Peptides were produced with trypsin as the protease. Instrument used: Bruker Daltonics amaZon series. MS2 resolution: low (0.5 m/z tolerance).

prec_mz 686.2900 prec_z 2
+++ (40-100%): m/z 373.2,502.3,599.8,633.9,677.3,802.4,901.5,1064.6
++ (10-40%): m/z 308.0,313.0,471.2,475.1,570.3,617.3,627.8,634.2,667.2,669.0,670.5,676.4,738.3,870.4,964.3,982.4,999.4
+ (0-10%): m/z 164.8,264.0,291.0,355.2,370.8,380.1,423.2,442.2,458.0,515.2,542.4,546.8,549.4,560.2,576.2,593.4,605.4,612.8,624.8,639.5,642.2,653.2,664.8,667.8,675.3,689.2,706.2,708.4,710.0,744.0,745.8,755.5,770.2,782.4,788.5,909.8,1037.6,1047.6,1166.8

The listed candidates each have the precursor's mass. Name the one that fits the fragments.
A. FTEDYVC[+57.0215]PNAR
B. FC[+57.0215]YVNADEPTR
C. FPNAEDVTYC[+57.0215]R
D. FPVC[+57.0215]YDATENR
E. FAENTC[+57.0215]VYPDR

Best fit: B
Compare the matched b and y ions: 3 for A, 13 for B, 2 for C, 3 for D and 1 for E.

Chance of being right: 99%
Annotated peaks: 308.0 [b2]; 355.2 [y3-H2O]; 373.2 [y3]; 471.2 [b3]; 502.3 [y4]; 542.4 [a4]; 570.3 [b4]; 612.8 [y10^2+]; 617.3 [y5]; 667.2 [b5-NH3]; 677.3 [p-H2O^2+]; 738.3 [b6-NH3]; 755.5 [b6]; 802.4 [y7]; 870.4 [b7]; 901.5 [y8]; 982.4 [b8-NH3]; 999.4 [b8]; 1047.6 [y9-NH3]; 1064.6 [y9]